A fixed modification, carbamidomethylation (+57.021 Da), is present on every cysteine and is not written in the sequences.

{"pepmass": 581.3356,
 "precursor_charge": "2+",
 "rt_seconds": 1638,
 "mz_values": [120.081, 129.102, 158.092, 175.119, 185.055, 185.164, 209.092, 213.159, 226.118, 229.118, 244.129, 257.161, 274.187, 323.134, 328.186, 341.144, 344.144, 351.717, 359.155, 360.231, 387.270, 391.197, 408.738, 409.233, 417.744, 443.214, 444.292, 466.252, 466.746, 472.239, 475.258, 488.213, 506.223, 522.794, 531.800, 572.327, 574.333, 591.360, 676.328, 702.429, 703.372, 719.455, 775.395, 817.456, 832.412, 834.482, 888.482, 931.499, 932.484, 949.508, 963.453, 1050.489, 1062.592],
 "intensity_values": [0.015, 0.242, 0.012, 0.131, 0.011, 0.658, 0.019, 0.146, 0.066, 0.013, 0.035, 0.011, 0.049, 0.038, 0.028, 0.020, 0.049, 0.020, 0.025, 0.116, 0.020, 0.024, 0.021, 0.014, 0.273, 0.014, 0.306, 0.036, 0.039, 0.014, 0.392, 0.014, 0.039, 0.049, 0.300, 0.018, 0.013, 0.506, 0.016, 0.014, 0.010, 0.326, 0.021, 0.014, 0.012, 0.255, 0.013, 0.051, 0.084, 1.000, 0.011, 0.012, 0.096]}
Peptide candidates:
1) VLN(+0.98)DKFGIVR, 99%
Modified residues: deamidation on N3; Elemental formula: C53H88N14O15; Theoretical neutral mass: 1160.6554 Da; Precursor error: +1.1 ppm; Bond coverage: 9 of 9; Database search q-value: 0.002; Precursor neutral mass: 1160.657 Da; Order taken from the database: none
Peak annotations: 175.12 = y1 | 274.19 = y2 | 387.27 = y3 | 444.29 = y4 | 591.36 = y5 | 719.46 = y6 | 360.23 = y6(2+) | 834.48 = y7 | 417.74 = y7(2+) | 949.51 = y8 | 475.26 = y8(2+) | 1062.59 = y9 | 531.80 = y9(2+) | 213.16 = b2 | 328.19 = b3 | 443.21 = b4 | 775.40 = b7 | 888.48 = b8 | 158.09 = y1-17 | 257.16 = y2-17 | 574.33 = y5-17 | 702.43 = y6-17 | 351.72 = y6-17(2+) | 817.46 = y7-17 | 408.74 = y7-18(2+) | 409.23 = y7-17(2+) | 931.50 = y8-18 | 932.48 = y8-17 | 466.25 = y8-18(2+) | 466.75 = y8-17(2+) | 522.79 = y9-18(2+) | 185.16 = a2 | 572.33 = precursor-18(2+) | 229.12 = LN(+0.98) internal | 244.13 = DK internal | 344.14 = LN(+0.98)D internal | 359.16 = N(+0.98)DK internal | 391.20 = DKF internal | 472.24 = LN(+0.98)DK internal | 506.22 = N(+0.98)DKF internal | 120.08 = immonium F

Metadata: The digesting enzyme was trypsin.